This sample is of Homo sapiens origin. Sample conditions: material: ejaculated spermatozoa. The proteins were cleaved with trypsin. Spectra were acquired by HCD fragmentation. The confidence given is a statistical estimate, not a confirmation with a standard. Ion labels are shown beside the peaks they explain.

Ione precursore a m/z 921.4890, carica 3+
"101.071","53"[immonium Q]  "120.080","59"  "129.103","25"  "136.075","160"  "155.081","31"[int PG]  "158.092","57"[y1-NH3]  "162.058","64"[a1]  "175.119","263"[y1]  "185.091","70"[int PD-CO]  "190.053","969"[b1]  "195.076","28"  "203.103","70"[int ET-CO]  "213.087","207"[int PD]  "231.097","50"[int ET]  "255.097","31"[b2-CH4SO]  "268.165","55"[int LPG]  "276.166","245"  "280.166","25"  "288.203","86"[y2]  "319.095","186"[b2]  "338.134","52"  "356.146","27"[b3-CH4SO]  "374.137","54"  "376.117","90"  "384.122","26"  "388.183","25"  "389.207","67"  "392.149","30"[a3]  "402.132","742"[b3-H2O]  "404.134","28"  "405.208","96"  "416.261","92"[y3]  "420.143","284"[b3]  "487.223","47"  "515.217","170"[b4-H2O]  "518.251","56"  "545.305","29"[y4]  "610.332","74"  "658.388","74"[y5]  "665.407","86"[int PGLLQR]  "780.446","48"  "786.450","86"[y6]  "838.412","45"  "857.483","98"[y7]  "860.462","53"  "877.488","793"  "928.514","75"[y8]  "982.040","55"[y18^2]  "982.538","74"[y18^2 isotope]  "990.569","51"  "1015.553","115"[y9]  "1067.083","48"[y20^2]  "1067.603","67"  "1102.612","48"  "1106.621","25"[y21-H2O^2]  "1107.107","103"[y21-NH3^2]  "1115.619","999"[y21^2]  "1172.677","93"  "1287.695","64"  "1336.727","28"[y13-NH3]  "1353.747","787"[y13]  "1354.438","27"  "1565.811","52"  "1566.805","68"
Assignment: [+42.0106]-M[+15.9949]ETLPGLLQRPDPGALSAAQLEQLR (99%)
PTMs: acetylation on the N-terminus and oxidation on M1
Molecular formula: C119H200N34O39S
Calculated mass: 2761.4433 Da
Error: +0.7 ppm
Bond coverage: 16 of 24
Source protein: RIIa domain-containing protein 1 (RIIAD1, A6NNX1)
Position in protein: 1-25
Protein's organism: Homo sapiens